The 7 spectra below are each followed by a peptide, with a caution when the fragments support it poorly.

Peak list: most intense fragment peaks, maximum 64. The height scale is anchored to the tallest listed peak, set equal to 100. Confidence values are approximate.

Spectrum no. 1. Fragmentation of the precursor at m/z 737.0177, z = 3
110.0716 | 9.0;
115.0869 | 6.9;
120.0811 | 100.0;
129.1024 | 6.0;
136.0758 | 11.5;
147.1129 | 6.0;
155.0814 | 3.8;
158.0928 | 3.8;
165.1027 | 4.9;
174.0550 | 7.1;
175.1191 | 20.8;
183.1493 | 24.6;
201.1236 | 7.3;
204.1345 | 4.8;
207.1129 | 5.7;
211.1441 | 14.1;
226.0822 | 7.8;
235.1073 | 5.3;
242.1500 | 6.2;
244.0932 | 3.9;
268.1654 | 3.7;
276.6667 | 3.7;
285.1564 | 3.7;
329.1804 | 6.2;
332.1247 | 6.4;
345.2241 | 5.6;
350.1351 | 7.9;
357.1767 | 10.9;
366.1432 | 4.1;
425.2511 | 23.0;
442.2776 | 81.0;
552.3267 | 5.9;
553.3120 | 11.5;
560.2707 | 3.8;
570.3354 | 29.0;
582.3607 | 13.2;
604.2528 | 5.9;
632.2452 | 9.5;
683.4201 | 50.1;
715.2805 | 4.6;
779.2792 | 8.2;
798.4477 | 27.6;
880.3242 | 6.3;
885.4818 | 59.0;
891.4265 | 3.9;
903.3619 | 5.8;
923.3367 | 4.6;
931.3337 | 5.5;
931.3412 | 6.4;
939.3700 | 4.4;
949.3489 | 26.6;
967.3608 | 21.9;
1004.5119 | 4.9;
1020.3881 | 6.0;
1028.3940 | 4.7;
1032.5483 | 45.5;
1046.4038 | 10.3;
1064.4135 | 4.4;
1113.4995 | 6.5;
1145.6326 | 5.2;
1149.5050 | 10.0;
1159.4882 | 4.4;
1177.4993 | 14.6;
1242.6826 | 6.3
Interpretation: FW[Dioxidation]EHM[Oxidation]TSPLFSDIQPGLR 0.90
Mods: dioxidation on W2 and oxidation on M5
Bonds covered: 14 of 17
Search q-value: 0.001
Order not fixed by the main ion series: F1-W2, E3-H4, G16-L17
Labelled peaks: 110.0716 Imm-H, 120.0811 Imm-F, 155.0814 int PG, 158.0928 y1-NH3, 175.1191 y1, 183.1493 int PL-CO, 207.1129 int FS-CO, 211.1441 int PL, 235.1073 int FS, 242.1500 int IQ, 268.1654 int PGL, 332.1247 int FSD-H2O, 345.2241 y3, 350.1351 int FSD, 357.1767 int DIQ, 366.1432 b2, 425.2511 y4-NH3, 442.2776 y4, 553.3120 y5-NH3, 560.2707 int PLFSD, 570.3354 y5, 604.2528 a4, 632.2452 b4, 683.4201 y6, 715.2805 b5-CH4SO, 779.2792 b5, 798.4477 y7, 880.3242 b6, 885.4818 y8, 903.3619 b7-CH4SO, 939.3700 a7, 949.3489 b7-H2O, 967.3608 b7, 1032.5483 y9, 1046.4038 b8-H2O, 1064.4135 b8, 1113.4995 b9-CH4SO, 1145.6326 y10, 1149.5050 a9, 1159.4882 b9-H2O, 1177.4993 b9, 1242.6826 y11

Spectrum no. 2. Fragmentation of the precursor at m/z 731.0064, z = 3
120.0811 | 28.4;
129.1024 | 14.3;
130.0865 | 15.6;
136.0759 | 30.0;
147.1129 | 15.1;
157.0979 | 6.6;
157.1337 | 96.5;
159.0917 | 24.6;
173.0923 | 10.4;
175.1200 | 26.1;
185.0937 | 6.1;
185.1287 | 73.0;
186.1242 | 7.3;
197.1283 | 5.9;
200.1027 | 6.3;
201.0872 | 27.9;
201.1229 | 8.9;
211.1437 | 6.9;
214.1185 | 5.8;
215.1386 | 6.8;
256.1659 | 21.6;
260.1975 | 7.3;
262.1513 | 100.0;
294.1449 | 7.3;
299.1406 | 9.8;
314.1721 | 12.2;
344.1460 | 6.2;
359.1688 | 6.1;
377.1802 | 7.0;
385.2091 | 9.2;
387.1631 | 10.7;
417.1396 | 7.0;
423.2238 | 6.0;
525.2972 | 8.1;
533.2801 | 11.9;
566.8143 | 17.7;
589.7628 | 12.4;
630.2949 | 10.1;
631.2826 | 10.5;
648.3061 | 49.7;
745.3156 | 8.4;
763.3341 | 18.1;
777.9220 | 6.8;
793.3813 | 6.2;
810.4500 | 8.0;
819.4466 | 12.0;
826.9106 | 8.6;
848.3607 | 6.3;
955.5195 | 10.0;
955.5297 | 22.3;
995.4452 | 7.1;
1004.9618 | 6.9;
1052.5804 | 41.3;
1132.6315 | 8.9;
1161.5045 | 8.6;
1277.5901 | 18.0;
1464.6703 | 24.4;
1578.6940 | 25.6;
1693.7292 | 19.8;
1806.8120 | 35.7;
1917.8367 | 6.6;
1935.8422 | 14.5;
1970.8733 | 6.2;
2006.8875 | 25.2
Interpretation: ALAELDDWVTGAWN[Deamidated]DRDSR 0.99
Mods: deamidation on N14
Bonds covered: 13 of 18
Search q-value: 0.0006
Order not fixed by the main ion series: A1-L2, D7-W8, T10-W13
Labelled peaks: 157.1337 a2, 159.0917 Imm-W, 173.0923 int AE-CO, 175.1200 y1, 185.1287 b2, 201.0872 int AE, 201.1229 int VT, 256.1659 b3, 262.1513 y2, 314.1721 int LAE, 344.1460 int LDD, 359.1688 y3-H2O, 377.1802 y3, 385.2091 b4, 387.1631 int N[Deamidated]DR, 417.1396 int DDW, 533.2801 y4, 589.7628 y10^2, 630.2949 y5-H2O, 631.2826 y5-NH3, 648.3061 y5, 763.3341 y6, 1161.5045 y10-NH3, 1277.5901 y11, 1578.6940 y13, 1693.7292 y14, 1806.8120 y15, 1917.8367 y16-H2O, 1935.8422 y16, 2006.8875 y17

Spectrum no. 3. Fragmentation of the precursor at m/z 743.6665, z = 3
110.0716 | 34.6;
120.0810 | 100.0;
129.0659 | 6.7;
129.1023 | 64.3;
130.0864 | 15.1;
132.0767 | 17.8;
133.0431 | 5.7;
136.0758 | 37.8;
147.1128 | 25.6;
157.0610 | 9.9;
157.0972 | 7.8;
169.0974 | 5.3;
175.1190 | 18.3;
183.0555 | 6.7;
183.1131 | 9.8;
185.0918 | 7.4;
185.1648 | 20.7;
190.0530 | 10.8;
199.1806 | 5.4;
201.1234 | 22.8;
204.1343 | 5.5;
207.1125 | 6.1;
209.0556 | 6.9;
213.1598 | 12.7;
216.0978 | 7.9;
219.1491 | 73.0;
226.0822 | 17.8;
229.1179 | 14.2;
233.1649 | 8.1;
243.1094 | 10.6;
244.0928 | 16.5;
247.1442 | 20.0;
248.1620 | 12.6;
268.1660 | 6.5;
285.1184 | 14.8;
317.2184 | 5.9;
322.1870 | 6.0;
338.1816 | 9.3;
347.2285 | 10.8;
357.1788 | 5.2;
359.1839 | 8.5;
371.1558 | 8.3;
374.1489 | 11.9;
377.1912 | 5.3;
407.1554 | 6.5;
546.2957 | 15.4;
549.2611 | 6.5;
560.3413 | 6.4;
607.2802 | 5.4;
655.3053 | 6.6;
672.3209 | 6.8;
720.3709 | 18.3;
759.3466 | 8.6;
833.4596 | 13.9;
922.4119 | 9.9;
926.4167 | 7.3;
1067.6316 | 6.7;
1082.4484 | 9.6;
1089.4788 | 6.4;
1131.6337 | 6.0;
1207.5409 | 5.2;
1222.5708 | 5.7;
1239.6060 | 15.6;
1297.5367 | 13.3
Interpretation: NQSFLDQVSQC[Carbamidomethyl]YSGTHW[Oxidation]R 0.40
Labelled peaks: 110.0716 Imm-H, 120.0810 Imm-F, 133.0431 Imm-C(cam), 136.0758 Imm-Y, 175.1190 y1, 226.0822 b2-NH3, 243.1094 b2, 357.1788 int LDQ, 359.1839 y2-H2O, 377.1912 y2, 655.3053 y5-NH3, 672.3209 y5, 759.3466 y6, 922.4119 y7, 1082.4484 y8, 1297.5367 y10

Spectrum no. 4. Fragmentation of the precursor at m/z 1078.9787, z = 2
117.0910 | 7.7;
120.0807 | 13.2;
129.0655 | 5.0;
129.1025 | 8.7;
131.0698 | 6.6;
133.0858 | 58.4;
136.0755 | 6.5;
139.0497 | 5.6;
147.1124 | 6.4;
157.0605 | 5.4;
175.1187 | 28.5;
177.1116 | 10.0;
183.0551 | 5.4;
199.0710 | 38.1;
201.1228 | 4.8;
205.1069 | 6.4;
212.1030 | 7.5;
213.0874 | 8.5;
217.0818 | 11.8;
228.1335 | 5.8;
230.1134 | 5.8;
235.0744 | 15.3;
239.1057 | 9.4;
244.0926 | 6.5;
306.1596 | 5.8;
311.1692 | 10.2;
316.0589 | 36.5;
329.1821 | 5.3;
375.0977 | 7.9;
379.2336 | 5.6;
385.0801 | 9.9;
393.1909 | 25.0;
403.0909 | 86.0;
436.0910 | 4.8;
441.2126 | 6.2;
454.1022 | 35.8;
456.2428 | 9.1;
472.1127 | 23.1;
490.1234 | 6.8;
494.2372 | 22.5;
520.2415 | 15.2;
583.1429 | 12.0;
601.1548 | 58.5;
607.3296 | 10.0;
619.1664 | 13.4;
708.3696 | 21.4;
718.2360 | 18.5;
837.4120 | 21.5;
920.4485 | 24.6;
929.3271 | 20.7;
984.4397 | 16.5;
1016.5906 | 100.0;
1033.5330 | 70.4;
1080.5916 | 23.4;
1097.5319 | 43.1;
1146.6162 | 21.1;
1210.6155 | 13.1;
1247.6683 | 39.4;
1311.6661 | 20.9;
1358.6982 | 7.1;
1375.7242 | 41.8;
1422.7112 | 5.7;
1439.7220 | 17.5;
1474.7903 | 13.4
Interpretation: C[Pyro-carbamidomethyl]GDSSEVQTILM[Oxidation]ETLTSMR 0.70
Labelled peaks: 175.1187 y1, 199.0710 int SE-H2O, 212.1030 int QT-H2O, 217.0818 int SE, 228.1335 int VQ, 230.1134 int QT, 306.1596 y2, 311.1692 int VQT-H2O, 316.0589 b3, 329.1821 int VQT, 375.0977 a4, 385.0801 b4-H2O, 393.1909 y3, 403.0909 b4, 472.1127 b5-H2O, 490.1234 b5, 494.2372 y4, 601.1548 b6-H2O, 619.1664 b6, 708.3696 y6, 718.2360 b7, 837.4120 y7, 920.4485 y8-CH4SO, 929.3271 b9-H2O, 984.4397 y8, 1033.5330 y9-CH4SO, 1097.5319 y9, 1146.6162 y10-CH4SO, 1210.6155 y10, 1247.6683 y11-CH4SO, 1311.6661 y11, 1375.7242 y12-CH4SO, 1439.7220 y12, 1474.7903 y13-CH4SO

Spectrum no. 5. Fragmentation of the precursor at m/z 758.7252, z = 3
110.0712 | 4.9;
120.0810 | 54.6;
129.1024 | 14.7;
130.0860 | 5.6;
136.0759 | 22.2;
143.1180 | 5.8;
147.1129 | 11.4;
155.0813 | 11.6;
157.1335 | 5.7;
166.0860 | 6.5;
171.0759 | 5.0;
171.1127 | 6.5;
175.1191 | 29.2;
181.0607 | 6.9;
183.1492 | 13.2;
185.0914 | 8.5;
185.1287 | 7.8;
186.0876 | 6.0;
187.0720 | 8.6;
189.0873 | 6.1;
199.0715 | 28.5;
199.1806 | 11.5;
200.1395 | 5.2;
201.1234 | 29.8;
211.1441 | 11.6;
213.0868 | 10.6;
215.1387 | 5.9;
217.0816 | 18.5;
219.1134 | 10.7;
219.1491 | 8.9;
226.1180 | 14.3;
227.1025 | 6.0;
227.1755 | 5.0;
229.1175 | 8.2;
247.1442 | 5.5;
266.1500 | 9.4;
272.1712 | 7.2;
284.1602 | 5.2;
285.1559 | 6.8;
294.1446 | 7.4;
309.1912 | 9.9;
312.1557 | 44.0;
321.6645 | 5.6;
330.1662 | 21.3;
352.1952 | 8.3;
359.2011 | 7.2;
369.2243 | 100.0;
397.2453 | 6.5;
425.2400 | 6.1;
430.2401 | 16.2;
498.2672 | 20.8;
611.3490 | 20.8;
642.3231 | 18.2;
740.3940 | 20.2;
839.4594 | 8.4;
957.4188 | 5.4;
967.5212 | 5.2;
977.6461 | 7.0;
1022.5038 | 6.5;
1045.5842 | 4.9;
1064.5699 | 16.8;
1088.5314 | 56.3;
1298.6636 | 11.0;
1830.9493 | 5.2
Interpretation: no reliable match

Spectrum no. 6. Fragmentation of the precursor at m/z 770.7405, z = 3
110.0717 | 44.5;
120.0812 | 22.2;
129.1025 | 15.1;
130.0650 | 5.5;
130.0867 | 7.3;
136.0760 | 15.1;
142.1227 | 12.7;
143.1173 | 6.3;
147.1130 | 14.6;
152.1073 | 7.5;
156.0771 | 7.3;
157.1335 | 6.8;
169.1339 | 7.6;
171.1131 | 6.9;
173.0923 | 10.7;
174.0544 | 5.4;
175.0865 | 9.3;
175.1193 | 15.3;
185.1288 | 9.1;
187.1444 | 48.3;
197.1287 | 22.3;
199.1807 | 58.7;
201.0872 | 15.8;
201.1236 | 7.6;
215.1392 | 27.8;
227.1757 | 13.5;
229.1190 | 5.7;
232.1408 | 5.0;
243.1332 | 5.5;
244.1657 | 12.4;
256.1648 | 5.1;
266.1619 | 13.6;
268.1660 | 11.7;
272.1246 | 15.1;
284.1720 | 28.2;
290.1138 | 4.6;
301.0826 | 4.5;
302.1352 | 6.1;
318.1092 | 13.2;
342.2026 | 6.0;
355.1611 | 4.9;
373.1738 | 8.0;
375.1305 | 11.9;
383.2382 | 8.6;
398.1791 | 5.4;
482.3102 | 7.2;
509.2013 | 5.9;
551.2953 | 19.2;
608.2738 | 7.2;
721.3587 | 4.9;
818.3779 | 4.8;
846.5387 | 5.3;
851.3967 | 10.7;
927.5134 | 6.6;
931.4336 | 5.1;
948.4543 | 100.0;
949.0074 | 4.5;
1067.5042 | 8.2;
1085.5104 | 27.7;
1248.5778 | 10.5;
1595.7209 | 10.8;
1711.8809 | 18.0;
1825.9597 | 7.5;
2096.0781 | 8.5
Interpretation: LTAEAITEEDKEIEELLVHK 0.90
Mods: none
Bonds covered: 5 of 19
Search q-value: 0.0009
Order not fixed by the main ion series: L1-T2, A3-I6, T7-L17
Labelled peaks: 110.0717 Imm-H, 129.1025 y1-H2O, 130.0867 y1-NH3, 147.1130 y1, 187.1444 a2, 197.1287 b2-H2O, 215.1392 b2, 266.1619 y2-H2O, 268.1660 b3-H2O, 272.1246 int AEA, 284.1720 y2, 302.1352 int TAE, 355.1611 int EDK-H2O, 373.1738 int EDK, 383.2382 y3, 1711.8809 y14, 2096.0781 y18

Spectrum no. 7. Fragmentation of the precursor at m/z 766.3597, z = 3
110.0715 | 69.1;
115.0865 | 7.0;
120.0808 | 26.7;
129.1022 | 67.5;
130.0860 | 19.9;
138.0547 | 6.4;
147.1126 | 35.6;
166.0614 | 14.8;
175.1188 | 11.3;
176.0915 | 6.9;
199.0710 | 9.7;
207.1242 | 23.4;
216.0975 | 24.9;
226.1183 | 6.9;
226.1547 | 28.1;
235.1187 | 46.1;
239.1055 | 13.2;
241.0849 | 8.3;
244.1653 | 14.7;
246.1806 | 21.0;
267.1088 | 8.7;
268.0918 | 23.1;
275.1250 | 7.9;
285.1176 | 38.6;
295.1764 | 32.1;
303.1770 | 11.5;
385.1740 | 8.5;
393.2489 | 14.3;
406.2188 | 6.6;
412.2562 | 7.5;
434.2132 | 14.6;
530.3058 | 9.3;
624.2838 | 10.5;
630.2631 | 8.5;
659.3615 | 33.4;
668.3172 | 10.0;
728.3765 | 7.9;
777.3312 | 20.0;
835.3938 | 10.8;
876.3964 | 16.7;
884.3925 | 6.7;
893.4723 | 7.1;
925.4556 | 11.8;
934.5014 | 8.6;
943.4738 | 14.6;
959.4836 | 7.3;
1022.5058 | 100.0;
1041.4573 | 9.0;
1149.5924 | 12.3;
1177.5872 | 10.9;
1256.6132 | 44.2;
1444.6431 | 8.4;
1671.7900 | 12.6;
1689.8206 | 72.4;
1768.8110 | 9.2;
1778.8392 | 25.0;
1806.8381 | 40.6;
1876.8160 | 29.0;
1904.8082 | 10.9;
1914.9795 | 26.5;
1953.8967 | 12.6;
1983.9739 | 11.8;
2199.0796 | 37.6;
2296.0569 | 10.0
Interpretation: SQS[Phospho]PKPQAHPHPHEEHFVK 0.99
Mods: phosphorylation on S3
Bonds covered: 11 of 18
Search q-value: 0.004
Order not fixed by the main ion series: S1-Q2, P4-K5, P6-H9, P10-H11, H13-E14
Labelled peaks: 110.0715 Imm-H, 120.0808 Imm-F, 129.1022 y1-H2O, 130.0860 y1-NH3, 147.1126 y1, 199.0710 b2-NH3, 207.1242 int HP-CO, 216.0975 b2, 226.1183 int PQ, 226.1547 int PK, 235.1187 int HP, 246.1806 y2, 267.1088 int HE, 285.1176 b3-H3PO4, 393.2489 y3, 434.2132 int PQAH, 530.3058 y4, 630.2631 int PHEEH, 659.3615 y5, 777.3312 int PHEEHF, 835.3938 b15-H3PO4^2, 884.3925 b15^2, 925.4556 y7, 943.4738 b9-H3PO4, 1022.5058 y8, 1041.4573 b9, 1177.5872 b11-H3PO4, 1256.6132 y10, 1671.7900 y14-H2O, 1689.8206 y14, 1806.8381 b16-H3PO4, 1876.8160 a16, 1904.8082 b16, 1914.9795 y16, 1953.8967 b17-H3PO4, 1983.9739 y17-H3PO4

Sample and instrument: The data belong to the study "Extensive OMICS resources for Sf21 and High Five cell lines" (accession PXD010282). The study covers Spodoptera frugiperda and Trichoplusia ni. The protease here was trypsin. Fragment m/z values are singly charged equivalents where a charge could be assigned, and as recorded otherwise.